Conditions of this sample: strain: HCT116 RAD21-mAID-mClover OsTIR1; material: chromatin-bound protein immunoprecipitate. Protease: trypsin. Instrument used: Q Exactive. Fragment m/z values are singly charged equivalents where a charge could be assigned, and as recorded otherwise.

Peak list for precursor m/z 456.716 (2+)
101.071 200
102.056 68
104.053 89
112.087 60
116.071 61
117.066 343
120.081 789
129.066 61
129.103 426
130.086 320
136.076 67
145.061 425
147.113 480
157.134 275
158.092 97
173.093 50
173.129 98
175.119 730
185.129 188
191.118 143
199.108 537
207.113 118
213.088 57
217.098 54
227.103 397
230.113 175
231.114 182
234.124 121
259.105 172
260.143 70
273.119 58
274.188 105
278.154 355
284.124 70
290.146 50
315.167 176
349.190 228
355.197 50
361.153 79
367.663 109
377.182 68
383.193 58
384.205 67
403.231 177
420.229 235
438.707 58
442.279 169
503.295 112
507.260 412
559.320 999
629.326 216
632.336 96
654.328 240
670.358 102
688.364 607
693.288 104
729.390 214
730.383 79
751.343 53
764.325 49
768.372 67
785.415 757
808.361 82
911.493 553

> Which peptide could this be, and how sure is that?
SGNFSAAMK
Assignment confidence: secure, 99%

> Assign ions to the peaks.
[(104.053, "M immonium"), (117.066, "a2"), (120.081, "F immonium"), (129.103, "y1-H2O"), (130.086, "y1-NH3"), (145.061, "b2"), (147.113, "y1"), (230.113, "int. SAA"), (259.105, "b3"), (260.143, "y2-H2O"), (278.154, "y2"), (349.190, "y3"), (361.153, "int. SAAM"), (377.182, "int. FSAA"), (420.229, "y4"), (507.260, "y5"), (654.328, "y6"), (751.343, "y7-NH3"), (768.372, "y7"), (808.361, "y8-NH3")]

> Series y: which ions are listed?
y1, y2, y3, y4, y5, y6 and y7.

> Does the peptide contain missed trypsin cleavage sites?
Count: 0.